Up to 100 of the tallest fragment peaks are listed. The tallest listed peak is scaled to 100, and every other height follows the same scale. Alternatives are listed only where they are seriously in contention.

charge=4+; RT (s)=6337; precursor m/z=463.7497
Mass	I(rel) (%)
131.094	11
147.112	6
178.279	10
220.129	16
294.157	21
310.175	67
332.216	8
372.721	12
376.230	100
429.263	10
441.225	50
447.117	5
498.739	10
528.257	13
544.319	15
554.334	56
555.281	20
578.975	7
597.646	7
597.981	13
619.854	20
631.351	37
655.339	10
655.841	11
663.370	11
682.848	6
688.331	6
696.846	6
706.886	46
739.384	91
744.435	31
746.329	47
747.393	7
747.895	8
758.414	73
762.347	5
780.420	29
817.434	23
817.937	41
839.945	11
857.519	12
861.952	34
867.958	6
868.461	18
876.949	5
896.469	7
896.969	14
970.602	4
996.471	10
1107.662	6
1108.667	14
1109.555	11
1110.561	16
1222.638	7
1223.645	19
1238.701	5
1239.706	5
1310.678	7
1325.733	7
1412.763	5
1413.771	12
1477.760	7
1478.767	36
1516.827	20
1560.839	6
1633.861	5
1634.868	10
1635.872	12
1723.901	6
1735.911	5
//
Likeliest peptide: TTRAPSLLLHMSSFYK (prob. 99%)
PTMs: none | Elemental formula: C84H134N22O23S | Theoretical neutral mass: 1850.9713 Da | Protein: Contactin-associated protein-like 4 (Cntnap4, Q99P47) | Measured neutral mass: 1850.970 Da | Residues whose order the peaks leave open: A4-P5
Explained peaks: c3 = 376.230 | z13 2+ = 739.384 | y2 = 310.175 | c10 2+ = 554.334 | z3 = 441.225 | z6 = 746.329 | c13 2+ = 706.886 | z14 2+ M+1 = 817.937 | c6 = 631.351 | z13+H = 1478.767 | c15 2+ = 861.952 | c7 = 744.435 | c14 2+ = 780.420 | z14 2+ = 817.434 | z2 = 294.157 | c11 2+ = 619.854 | z9 2+ = 555.281 | z10+H = 1223.645 | z9+H = 1110.561 | c2 = 220.129 | c5 = 544.319 | z4 = 528.257 | c7 2+ = 372.721 | c8 = 857.519 | z14+H M+1 = 1635.872 | z9 = 1109.555 | c12 2+ = 663.370 | z11 2+ M+1 = 655.841 | z1 = 131.094 | z11 2+ = 655.339 | c8 2+ = 429.263 | z14+H = 1634.868 | z8 2+ = 498.739 | z8 = 996.471 | z10 = 1222.638 | z15 3+ = 578.975 | z11+H = 1310.678 | c12 = 1325.733 | z13 = 1477.760 | c10 = 1107.662 | y1 = 147.112 | z15 2+ = 867.958 | c11 M+1 = 1239.706 | c13 = 1412.763 | c11 = 1238.701 | y6 = 762.347 | z14 = 1633.861 | z15+H = 1735.911 | c9 = 970.602

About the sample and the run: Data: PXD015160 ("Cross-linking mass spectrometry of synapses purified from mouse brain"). Organism(s): Mus musculus. The digesting enzyme was trypsin. The measurements used LTQ Orbitrap as the mass spectrometer and ETD for fragmentation.